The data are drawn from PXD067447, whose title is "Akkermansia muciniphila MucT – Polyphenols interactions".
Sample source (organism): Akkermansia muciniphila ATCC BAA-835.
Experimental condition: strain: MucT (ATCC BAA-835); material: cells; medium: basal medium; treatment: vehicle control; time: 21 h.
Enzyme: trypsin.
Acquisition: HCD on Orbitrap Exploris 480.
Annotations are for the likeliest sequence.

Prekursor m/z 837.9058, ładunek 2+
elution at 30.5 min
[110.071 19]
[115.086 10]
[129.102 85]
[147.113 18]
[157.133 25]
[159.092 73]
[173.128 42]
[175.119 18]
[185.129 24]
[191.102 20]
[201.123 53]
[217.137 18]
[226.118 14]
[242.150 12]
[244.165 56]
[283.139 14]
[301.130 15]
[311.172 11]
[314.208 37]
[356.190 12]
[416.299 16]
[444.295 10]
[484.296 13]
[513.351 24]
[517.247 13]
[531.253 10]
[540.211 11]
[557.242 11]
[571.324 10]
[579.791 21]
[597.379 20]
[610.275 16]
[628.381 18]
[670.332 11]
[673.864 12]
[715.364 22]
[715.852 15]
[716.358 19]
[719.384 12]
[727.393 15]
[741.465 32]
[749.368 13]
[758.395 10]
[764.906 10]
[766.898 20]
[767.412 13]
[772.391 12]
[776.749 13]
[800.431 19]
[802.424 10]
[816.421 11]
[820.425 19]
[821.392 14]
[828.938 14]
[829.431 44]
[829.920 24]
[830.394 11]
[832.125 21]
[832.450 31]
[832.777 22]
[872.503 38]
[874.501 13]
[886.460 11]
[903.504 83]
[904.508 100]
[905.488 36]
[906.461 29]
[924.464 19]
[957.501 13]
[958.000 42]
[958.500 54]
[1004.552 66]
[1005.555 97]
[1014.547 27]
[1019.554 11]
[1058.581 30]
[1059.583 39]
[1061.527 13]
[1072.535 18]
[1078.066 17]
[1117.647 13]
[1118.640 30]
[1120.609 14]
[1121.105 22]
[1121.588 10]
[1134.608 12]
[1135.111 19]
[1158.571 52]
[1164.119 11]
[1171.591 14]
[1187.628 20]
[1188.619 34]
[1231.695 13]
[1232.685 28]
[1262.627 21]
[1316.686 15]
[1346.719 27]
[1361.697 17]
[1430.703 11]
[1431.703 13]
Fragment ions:
immonium H: 110.07
y1: 175.12
a2: 217.14
y4: 444.30
b5: 517.25
y10++: 579.79
y13++: 715.85
y13++ M+1: 716.36
y14++: 772.39
y8-H2O: 906.46
y8: 924.46
y9: 1061.53
y10: 1158.57
y13: 1430.70
y13 M+1: 1431.70
Match: MISNAPHSMFDIVGR (prob. 90%)
Theoretical neutral mass: 1673.8018 Da
Mass error: -2.8 ppm
Explained intensity: 12%
Bond coverage: 7 of 14
Protein match: Peptidase M60 domain-containing protein (Amuc_0908, B2UQK5)
Location: 345-359
Neutral mass: 1673.797 Da
Likely interfering peptide: AAWNNITPQFDKLR, charge 2, m/z 837.44; its peaks: y3 416.30, b6 670.33, y7 903.50, y8 1004.55, y9 1117.65